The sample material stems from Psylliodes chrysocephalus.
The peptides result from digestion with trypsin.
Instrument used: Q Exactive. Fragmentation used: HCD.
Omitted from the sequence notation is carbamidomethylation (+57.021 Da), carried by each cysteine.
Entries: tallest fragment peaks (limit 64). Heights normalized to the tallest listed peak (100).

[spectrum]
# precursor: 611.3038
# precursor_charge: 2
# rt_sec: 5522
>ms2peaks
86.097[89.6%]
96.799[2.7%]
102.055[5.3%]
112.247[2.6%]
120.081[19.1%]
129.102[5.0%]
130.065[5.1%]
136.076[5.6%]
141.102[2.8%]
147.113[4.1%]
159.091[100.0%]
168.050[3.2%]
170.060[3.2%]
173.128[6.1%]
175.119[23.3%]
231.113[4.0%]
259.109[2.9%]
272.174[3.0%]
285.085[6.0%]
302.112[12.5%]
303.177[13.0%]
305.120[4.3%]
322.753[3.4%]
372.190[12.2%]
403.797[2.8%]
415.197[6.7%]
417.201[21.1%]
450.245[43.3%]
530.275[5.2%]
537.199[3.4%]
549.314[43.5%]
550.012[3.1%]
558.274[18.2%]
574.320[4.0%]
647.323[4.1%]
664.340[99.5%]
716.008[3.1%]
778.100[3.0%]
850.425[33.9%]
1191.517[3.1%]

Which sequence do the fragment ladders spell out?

At charge 2+, a precursor m/z of 611.3038 gives a neutral mass of 1220.593 Da.

Reading from the C-terminal end, the y series starts at water plus a proton (19.018):
y1 175.119: +156.101 = R
y2 303.177: +128.058 = Q
y3 450.245: +147.068 = F
y4 549.314: +99.069 = V
y5 664.340: +115.026 = D
y6 850.425: +186.085 = W
From the last y ion to the whole peptide (MH+): 371.18 = a gap that this step does not resolve

b series | from N-terminus | start H+ (1.007):
b2 259.109: +258.102 = maybe E + E
b3 372.190: +113.081 = L/I
b4 558.274: +186.084 = W

Putting the steps together: [258.102 Da]LWDVFQR. This is not a full sequence. L stands for leucine or isoleucine, which have the same mass.

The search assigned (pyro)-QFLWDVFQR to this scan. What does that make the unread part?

(pyro)-QF accounts for the 258.102 gap (calc. 258.100).
Calculated mass 1220.598 Da; observed 1220.593 Da.

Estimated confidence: 99%
Identified fragments:
175.119 → y1
303.177 → y2
450.245 → y3
549.314 → y4
664.340 → y5
850.425 → y6
259.109 → b2
372.190 → b3
558.274 → b4
647.323 → y5-NH3
417.201 → y6-NH3^2
231.113 → a2
530.275 → a4
302.112 → internal WD
415.197 → internal LWD
86.097 → L/I immonium
120.081 → F immonium
159.091 → W immonium